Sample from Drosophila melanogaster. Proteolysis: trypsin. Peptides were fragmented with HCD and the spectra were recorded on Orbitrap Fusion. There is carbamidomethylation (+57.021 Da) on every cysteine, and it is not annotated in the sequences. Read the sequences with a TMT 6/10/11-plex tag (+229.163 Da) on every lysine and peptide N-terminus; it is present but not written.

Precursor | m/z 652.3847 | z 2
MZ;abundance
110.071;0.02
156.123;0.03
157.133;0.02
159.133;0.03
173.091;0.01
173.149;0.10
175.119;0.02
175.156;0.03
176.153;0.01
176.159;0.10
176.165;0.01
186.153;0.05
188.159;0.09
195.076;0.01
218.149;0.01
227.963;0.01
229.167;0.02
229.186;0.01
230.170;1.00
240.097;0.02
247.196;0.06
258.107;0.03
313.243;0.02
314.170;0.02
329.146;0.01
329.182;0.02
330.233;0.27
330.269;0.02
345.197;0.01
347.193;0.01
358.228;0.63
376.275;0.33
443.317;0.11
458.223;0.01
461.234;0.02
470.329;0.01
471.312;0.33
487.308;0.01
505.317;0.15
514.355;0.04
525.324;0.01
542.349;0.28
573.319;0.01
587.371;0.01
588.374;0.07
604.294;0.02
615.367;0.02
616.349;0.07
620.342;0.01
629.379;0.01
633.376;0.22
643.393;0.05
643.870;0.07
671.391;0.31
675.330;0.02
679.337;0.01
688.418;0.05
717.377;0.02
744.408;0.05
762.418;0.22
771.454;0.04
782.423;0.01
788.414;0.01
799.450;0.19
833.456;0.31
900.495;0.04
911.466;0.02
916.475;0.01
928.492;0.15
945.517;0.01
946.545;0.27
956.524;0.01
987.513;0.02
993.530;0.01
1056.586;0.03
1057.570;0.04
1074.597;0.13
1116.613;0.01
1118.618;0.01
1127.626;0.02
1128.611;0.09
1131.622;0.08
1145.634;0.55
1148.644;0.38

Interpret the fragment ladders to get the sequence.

For precursor m/z 652.3847 and charge 2+: neutral mass 1302.755 Da.

Here is the y series, read from the C-terminus and starting from water plus a proton (19.018):
y1 376.275: +357.257 = K(+229.16)
y2 505.317: +129.042 = E
y3 633.376: +128.059 = Q
y4 762.418: +129.042 = E
y5 833.456: +71.038 = A
y6 946.545: +113.089 = L/I
Delta mass, final y ion to intact peptide (MH+): 357.22 = Q with the terminal +229.16

b-ion series, N-terminus onward, starting at 1.007 (a proton):
b1 358.228: +357.221 = Q with the terminal +229.16
b2 471.312: +113.084 = L/I
b3 542.349: +71.037 = A
b4 671.391: +129.042 = E
b5 799.450: +128.059 = Q
b6 928.492: +129.042 = E
Gap from the last b ion to MH+ - H2O: 357.26 = K(+229.16)

Peptide matched to the spectrum: QLAEQEK, computed mass 1302.755 Da. The masses do not tell L from I, so that choice is not read from the ladders.

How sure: 0.99
Explained peaks: y1 (376.275); y2 (505.317); y3 (633.376); y4 (762.418); y5 (833.456); y6 (946.545); b1 (358.228); b2 (471.312); b3 (542.349); b4 (671.391); b5 (799.450); b6 (928.492); y2-H2O (487.308); y3-H2O (615.367); y3-NH3 (616.349); y4-H2O (744.408); b3-NH3 (525.324); b5-NH3 (782.423); b6-NH3 (911.466); a1 (330.233); a2 (443.317); a3 (514.355); a4 (643.393); a5 (771.454); a6 (900.495); prec-NH3++ (643.870); int. EQ-H2O (240.097); int. EQ (258.107); int. LAE (314.170); int. AEQ (329.146); cleaved tag (230.170)